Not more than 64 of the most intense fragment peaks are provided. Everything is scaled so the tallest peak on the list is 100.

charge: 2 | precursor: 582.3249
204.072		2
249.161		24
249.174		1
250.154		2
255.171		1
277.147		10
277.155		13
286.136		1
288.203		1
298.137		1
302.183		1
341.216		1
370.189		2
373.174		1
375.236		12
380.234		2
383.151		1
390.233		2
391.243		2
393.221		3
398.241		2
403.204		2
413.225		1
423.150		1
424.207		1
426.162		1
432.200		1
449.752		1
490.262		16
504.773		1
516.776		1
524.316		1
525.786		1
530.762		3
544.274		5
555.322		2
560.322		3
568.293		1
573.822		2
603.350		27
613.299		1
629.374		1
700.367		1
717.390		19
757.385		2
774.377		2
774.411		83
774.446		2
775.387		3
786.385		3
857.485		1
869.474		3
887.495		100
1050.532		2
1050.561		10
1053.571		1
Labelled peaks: y8 (887.495); y7 (774.411); y5 (603.350); a2 (249.161); y6 (717.390); y4 (490.262); b2 (277.155); y3 (375.236); y9 (1050.561); b5-NH3 (544.274); y8-H2O (869.474); b3 (390.233); internal LGNL (398.241); y7-NH3 (757.385); y6-NH3 (700.367); y9-H2O 2+ (516.776); y9 2+ (525.786); y2 (288.203)
Top hit: LYLGNLDSLR
Estimated confidence: very strong
Other contenders: none
PTMs: none; Theoretical neutral mass: 1162.6346 Da; Error: +0.5 ppm; Matched intensity: 82%; Backbone bonds with an ion: 8 of 9; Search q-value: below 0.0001; Protein match: GDP-mannose 4,6-dehydratase (gmd, Q57EK3); Organism: Brucella abortus; Order not shown by the fragments: L9-R10

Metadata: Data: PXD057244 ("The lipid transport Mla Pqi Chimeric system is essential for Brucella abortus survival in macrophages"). Sample origin: Brucella abortus. Experimental condition: material: cell lysate; extract: Strep-tag affinity pull-down of MpcA (MagStrep XT beads). The protease used was trypsin. The peptides were measured on timsTOF Pro.